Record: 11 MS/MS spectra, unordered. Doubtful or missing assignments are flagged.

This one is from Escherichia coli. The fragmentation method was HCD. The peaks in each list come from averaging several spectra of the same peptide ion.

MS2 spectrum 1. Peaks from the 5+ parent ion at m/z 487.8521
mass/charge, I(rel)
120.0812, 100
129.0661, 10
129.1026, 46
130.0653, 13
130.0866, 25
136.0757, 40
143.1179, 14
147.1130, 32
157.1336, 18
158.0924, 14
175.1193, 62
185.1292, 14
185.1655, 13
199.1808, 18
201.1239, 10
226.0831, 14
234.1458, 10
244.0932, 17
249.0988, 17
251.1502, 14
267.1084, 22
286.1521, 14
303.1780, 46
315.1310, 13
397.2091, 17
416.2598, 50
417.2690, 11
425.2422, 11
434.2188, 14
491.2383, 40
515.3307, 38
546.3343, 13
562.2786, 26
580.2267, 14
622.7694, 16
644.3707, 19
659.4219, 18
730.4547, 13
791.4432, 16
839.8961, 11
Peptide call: EHYKEELAQHQEGVLDIIQR
Confidence: probable, 90%
Monoisotopic mass: 2434.2241 Da; Bond coverage: 6 of 19; Protein: Phosphoethanolamine transferase EptA (eptA, P30845); Protein positions: 296-315
Matched peaks: {"136.0757": "imm Y", "158.0924": "y1-NH3", "175.1193": "y1", "249.0988": "b2-H2O", "267.1084": "b2", "286.1521": "y2-NH3", "303.1780": "y2", "315.1310": "internal QEG", "416.2598": "y3", "417.2690": "y3 13C", "644.3707": "y5", "839.8961": "b14++"}

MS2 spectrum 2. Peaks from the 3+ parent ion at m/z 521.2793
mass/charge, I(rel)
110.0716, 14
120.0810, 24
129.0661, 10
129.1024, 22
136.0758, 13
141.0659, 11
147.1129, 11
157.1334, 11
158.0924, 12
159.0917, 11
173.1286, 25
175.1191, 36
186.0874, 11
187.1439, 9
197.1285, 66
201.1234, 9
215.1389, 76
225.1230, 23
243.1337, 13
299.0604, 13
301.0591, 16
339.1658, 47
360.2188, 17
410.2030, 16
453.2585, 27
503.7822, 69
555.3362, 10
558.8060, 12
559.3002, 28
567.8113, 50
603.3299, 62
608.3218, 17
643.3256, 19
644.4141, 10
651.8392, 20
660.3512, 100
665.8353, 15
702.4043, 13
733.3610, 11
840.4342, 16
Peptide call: ELNAQTWFAGLRR
Confidence: secure, 99%
Monoisotopic mass: 1560.8161 Da; Bond coverage: 7 of 12; Protein: Phosphoadenosine 5'-phosphosulfate reductase (cysH, P17854); Protein positions: 146-158
Matched peaks: {"120.0810": "imm F", "129.0661": "internal AG", "158.0924": "y1-NH3", "159.0917": "imm W", "175.1191": "y1", "186.0874": "internal NA", "215.1389": "a2", "225.1230": "b2-H2O", "243.1337": "b2", "339.1658": "b3-H2O", "360.2188": "y6++", "410.2030": "b4-H2O", "453.2585": "y7++", "503.7822": "y8++", "555.3362": "y5-NH3", "558.8060": "y9-H2O++", "559.3002": "y9-NH3++", "567.8113": "y9++", "603.3299": "y10++", "651.8392": "y11-NH3++", "660.3512": "y11++", "702.4043": "y6-NH3"}

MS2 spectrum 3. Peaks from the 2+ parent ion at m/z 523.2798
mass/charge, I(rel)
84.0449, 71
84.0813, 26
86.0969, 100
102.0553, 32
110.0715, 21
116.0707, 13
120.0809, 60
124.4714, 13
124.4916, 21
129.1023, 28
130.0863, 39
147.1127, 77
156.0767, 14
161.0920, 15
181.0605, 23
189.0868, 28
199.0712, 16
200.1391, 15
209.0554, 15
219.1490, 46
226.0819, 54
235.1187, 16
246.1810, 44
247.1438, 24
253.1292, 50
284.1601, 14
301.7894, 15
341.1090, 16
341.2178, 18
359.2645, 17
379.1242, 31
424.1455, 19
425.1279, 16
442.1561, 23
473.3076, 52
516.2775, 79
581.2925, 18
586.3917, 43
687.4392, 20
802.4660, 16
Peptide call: ENDTINLVK
Confidence: secure, 99%
Monoisotopic mass: 1044.5451 Da; Bond coverage: 7 of 8; Protein: Transcriptional regulatory protein YpdB (ypdB, P0AE39); Protein positions: 135-143
Matched peaks: {"84.0449": "imm E-H2O", "84.0813": "imm K-NH3", "86.0969": "imm L/I", "102.0553": "a1", "129.1023": "y1-H2O", "130.0863": "y1-NH3", "147.1127": "y1", "226.0819": "b2-H2O", "246.1810": "y2", "341.1090": "b3-H2O", "341.2178": "internal INL", "359.2645": "y3", "442.1561": "b4-H2O", "473.3076": "y4", "586.3917": "y5", "687.4392": "y6", "802.4660": "y7"}

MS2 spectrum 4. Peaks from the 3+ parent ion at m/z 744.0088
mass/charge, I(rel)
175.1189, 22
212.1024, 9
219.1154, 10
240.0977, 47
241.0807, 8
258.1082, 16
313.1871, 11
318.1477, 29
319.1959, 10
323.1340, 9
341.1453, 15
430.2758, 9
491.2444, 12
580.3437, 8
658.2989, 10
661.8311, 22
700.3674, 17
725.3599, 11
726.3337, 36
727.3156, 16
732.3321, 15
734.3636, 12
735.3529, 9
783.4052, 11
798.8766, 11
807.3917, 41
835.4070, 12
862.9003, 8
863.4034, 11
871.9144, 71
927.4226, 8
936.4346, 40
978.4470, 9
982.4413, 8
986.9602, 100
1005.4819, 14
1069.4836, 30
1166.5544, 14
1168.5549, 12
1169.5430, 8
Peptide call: EQTEEQYRPNGDESHAALR
Confidence: secure, 99%
Monoisotopic mass: 2229.0047 Da; Bond coverage: 9 of 18; Protein: Flagellar M-ring protein (fliF, P25798); Protein positions: 273-291
Matched peaks: {"175.1189": "y1", "212.1024": "internal PN", "240.0977": "b2-H2O", "241.0807": "b2-NH3", "258.1082": "b2", "341.1453": "b3-H2O", "430.2758": "y4", "658.2989": "y17+++", "661.8311": "y12++", "734.3636": "y13-H2O++", "783.4052": "y7", "798.8766": "y14-NH3++", "807.3917": "y14++", "862.9003": "y15-H2O++", "863.4034": "y15-NH3++", "871.9144": "y15++", "936.4346": "y16++", "978.4470": "y17-NH3++", "986.9602": "y17++", "1166.5544": "y11"}

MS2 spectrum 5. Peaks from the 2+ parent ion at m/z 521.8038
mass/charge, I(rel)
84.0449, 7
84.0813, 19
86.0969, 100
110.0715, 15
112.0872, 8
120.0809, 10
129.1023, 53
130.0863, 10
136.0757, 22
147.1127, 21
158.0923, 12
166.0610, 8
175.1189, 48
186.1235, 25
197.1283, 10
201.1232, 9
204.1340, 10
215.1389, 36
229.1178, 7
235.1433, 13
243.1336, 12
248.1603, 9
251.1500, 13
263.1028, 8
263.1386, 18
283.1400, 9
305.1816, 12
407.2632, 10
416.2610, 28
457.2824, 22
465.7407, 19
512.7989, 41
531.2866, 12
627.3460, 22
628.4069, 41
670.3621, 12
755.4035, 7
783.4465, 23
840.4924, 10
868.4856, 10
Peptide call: EILRDQLR
Confidence: secure, 99%
Monoisotopic mass: 1041.5931 Da; Bond coverage: 6 of 7; Protein: Phosphoenolpyruvate-protein phosphotransferase (ptsI, P08839); Protein positions: 368-375
Matched peaks: {"84.0449": "imm E-H2O", "86.0969": "imm L/I", "112.0872": "imm R-NH3", "158.0923": "y1-NH3", "175.1189": "y1", "215.1389": "a2", "243.1336": "b2", "416.2610": "y3", "457.2824": "y7++", "512.7989": "p-H2O++", "531.2866": "y4", "627.3460": "b5", "670.3621": "y5-NH3", "755.4035": "b6", "783.4465": "y6-NH3", "840.4924": "a7", "868.4856": "b7"}

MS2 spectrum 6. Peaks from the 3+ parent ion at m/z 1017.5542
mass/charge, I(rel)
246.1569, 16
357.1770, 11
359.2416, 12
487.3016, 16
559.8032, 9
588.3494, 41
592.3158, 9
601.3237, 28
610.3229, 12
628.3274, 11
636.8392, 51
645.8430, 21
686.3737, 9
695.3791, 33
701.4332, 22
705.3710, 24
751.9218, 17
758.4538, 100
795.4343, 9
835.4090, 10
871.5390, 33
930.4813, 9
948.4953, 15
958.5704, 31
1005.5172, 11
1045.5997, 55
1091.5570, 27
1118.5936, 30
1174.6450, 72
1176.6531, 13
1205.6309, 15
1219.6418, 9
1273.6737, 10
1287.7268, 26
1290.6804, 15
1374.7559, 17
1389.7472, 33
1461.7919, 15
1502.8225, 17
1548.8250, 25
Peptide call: EQVQAAHALGLTAVISSSIESSLGLTQLAR
Confidence: secure, 99%
Monoisotopic mass: 3049.6408 Da; Bond coverage: 22 of 29; Protein: o-succinylbenzoate synthase (menC, P29208); Protein positions: 247-276
Matched peaks: {"246.1569": "y2", "357.1770": "b3", "359.2416": "y3", "487.3016": "y4", "559.8032": "b11++", "588.3494": "y5", "601.3237": "b12-H2O++", "610.3229": "b12++", "636.8392": "b13-H2O++", "645.8430": "b13++", "686.3737": "b14-H2O++", "695.3791": "b14++", "701.4332": "y6", "751.9218": "b15++", "758.4538": "y7", "795.4343": "b16++", "835.4090": "b8", "871.5390": "y8", "930.4813": "b9-H2O", "948.4953": "b9", "958.5704": "y9", "1005.5172": "b10", "1045.5997": "y10", "1118.5936": "b11", "1174.6450": "y11", "1219.6418": "b12", "1273.6737": "b13-NH3", "1287.7268": "y12", "1290.6804": "b13", "1374.7559": "y13", "1389.7472": "b14", "1461.7919": "y14", "1502.8225": "b15", "1548.8250": "y15"}

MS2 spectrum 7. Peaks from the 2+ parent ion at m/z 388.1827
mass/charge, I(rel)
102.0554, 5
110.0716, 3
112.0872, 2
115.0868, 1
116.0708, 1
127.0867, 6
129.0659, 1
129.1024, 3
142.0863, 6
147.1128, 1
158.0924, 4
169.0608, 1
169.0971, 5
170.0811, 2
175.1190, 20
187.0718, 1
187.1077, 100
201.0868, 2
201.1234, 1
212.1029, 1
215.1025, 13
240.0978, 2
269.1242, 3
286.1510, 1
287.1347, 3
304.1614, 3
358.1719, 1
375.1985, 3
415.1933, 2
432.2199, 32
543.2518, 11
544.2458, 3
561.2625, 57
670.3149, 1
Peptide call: DVEGAER
Confidence: secure, 99%
Monoisotopic mass: 774.3508 Da; Bond coverage: 5 of 6; Protein: Phosphoenolpyruvate-protein phosphotransferase (ptsI, P08839); Protein positions: 280-286
Matched peaks: {"102.0554": "imm E", "112.0872": "imm R-NH3", "129.0659": "internal GA", "158.0924": "y1-NH3", "169.0608": "internal EG-H2O", "175.1190": "y1", "187.0718": "internal EG", "187.1077": "a2", "201.0868": "internal AE", "215.1025": "b2", "286.1510": "y2-H2O", "287.1347": "y2-NH3", "304.1614": "y2", "358.1719": "y3-NH3", "375.1985": "y3", "415.1933": "y4-NH3", "432.2199": "y4", "543.2518": "y5-H2O", "544.2458": "y5-H2O 13C", "561.2625": "y5"}

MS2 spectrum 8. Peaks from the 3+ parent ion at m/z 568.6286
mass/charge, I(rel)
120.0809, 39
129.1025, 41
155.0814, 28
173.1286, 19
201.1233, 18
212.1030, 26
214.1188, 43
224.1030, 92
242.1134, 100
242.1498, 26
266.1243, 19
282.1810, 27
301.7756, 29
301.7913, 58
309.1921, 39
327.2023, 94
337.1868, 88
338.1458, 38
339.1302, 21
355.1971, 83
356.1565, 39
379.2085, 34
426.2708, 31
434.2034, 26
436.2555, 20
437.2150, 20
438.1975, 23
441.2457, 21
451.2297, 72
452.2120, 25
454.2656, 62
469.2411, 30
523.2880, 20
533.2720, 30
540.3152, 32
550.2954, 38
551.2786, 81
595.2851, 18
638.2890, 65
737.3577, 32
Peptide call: EQQNLLLQVGSDFGR
Confidence: uncertain, 60%
Matched peaks: {"120.0809": "imm F", "379.2085": "y3", "595.2851": "b5-H2O", "638.2890": "y6", "737.3577": "y7"}

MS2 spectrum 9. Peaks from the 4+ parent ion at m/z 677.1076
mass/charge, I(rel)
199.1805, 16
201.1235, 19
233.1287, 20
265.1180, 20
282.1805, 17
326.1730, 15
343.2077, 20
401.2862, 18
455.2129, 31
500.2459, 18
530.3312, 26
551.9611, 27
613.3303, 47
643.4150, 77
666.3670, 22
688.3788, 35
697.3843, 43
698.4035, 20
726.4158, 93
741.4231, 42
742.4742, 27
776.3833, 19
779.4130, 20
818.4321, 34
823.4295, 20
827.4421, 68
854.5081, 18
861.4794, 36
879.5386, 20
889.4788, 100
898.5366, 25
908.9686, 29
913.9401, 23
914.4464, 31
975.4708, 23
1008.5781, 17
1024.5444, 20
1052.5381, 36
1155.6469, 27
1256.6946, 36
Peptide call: ERDVLLYYPYHTFEHVLELLR
Confidence: secure, 99%
Monoisotopic mass: 2704.4013 Da; Bond coverage: 14 of 20; Protein: Polyphosphate kinase (ppk, P0A7B1); Protein positions: 338-358
Matched peaks: {"401.2862": "y3", "500.2459": "b4", "530.3312": "y4", "551.9611": "y13+++", "613.3303": "b5", "643.4150": "y5", "688.3788": "y11-H2O++", "697.3843": "y11++", "726.4158": "b6", "742.4742": "y6", "818.4321": "y13-H2O++", "827.4421": "y13++", "861.4794": "a7", "879.5386": "y7", "889.4788": "b7", "908.9686": "y14++", "913.9401": "b14++", "914.4464": "b14++ 13C", "1008.5781": "y8", "1024.5444": "a8", "1052.5381": "b8", "1155.6469": "y9", "1256.6946": "y10"}

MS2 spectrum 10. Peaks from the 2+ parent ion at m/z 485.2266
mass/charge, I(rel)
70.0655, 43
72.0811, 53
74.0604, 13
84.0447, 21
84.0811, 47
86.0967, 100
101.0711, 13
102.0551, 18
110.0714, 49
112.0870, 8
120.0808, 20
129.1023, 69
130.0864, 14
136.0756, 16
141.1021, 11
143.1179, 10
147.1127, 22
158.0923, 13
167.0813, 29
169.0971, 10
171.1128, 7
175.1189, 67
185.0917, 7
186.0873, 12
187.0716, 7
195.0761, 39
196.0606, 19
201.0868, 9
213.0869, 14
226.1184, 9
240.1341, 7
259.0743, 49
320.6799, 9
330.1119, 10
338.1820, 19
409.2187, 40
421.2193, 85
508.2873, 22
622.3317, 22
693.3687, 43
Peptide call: EM[Oxidation]ANVAYR
Confidence: secure, 99%
Monoisotopic mass: 968.4386 Da; Bond coverage: 6 of 7; Protein: Adenylosuccinate lyase (purB, P0AB89); Protein positions: 183-190
Matched peaks: {"72.0811": "imm V", "84.0447": "imm E-H2O", "102.0551": "a1", "112.0870": "imm R-NH3", "136.0756": "imm Y", "158.0923": "y1-NH3", "175.1189": "y1", "213.0869": "b2-CH4SO", "259.0743": "b2-H2O", "330.1119": "b3-H2O", "338.1820": "y2", "409.2187": "y3", "508.2873": "y4", "622.3317": "y5", "693.3687": "y6"}

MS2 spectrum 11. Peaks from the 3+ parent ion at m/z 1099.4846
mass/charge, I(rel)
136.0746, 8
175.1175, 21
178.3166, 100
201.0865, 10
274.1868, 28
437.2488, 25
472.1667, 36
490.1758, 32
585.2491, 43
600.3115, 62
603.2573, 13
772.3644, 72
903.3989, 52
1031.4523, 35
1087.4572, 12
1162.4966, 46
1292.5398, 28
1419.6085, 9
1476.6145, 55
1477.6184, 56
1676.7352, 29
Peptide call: DSADTLPDMGTSAGSTLSIGQEMQMGDYYVR
Confidence: probable, 90%
Monoisotopic mass: 3295.4319 Da; Bond coverage: 13 of 30; Protein: Beta-barrel assembly-enhancing protease (bepA, P66948); Protein positions: 28-58
Matched peaks: {"136.0746": "imm Y", "175.1175": "y1", "274.1868": "y2", "437.2488": "y3", "472.1667": "b5-H2O", "490.1758": "b5", "585.2491": "b6-H2O", "600.3115": "y4", "603.2573": "b6", "772.3644": "y6", "903.3989": "y7", "1031.4523": "y8", "1162.4966": "y9", "1419.6085": "y11", "1476.6145": "y12", "1477.6184": "y12 13C", "1676.7352": "y14"}